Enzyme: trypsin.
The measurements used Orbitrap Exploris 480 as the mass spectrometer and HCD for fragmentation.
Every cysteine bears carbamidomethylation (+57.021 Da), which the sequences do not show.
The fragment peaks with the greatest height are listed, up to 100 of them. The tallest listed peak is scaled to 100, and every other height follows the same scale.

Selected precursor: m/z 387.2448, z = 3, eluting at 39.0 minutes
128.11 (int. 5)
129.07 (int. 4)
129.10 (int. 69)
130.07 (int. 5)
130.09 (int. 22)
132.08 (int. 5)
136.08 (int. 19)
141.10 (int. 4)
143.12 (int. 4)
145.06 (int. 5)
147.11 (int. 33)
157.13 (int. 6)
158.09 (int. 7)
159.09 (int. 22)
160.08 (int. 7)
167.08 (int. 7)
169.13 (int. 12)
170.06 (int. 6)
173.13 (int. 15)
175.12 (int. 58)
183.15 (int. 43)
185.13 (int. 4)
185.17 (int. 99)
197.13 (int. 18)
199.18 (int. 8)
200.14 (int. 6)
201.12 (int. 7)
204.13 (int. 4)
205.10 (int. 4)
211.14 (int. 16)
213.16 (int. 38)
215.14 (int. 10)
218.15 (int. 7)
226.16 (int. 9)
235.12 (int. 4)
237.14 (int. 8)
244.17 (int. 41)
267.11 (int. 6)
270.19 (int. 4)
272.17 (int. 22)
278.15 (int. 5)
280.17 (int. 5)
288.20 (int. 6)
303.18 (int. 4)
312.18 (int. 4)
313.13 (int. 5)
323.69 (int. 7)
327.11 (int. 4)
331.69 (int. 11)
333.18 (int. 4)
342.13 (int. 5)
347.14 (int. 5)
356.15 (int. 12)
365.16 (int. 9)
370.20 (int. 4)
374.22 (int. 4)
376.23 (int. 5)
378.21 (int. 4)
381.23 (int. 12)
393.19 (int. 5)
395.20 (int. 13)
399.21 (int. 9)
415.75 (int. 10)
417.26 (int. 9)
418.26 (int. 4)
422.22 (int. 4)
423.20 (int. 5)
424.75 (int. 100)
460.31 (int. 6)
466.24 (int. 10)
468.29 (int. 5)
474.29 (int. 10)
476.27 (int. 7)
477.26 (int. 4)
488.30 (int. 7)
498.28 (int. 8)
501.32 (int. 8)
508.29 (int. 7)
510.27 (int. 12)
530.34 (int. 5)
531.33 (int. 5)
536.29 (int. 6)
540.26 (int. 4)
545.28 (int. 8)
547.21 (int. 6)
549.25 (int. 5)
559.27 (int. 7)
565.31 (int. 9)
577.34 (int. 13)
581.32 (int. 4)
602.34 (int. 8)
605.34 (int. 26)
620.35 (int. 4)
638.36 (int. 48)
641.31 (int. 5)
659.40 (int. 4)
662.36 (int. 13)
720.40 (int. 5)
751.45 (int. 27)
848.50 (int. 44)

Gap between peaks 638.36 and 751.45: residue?
The spacing of 113.09 matches leucine or isoleucine (L/I), whose residue mass is 113.08.

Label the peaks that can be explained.
y1 = 147.11 | y2 = 244.17 | y3 = 381.23 | y4 = 510.27 | y5 = 638.36 | y6 = 751.45 | y6^2 = 376.23 | y7 = 848.50 | y7^2 = 424.75 | y8^2 = 474.29 | b2 = 213.16 | y1-18 = 129.10 | y1-17 = 130.09 | y2-18 = 226.16 | y5-18 = 620.35 | y7-18^2 = 415.75 | a2 = 185.17 | int(KEH) = 395.20 | int(IKEH) = 508.29 | int(PIKEH) = 605.34

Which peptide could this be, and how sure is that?
VLVPIKEHPK 99%

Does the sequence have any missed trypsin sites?
Missed after K6; count 1.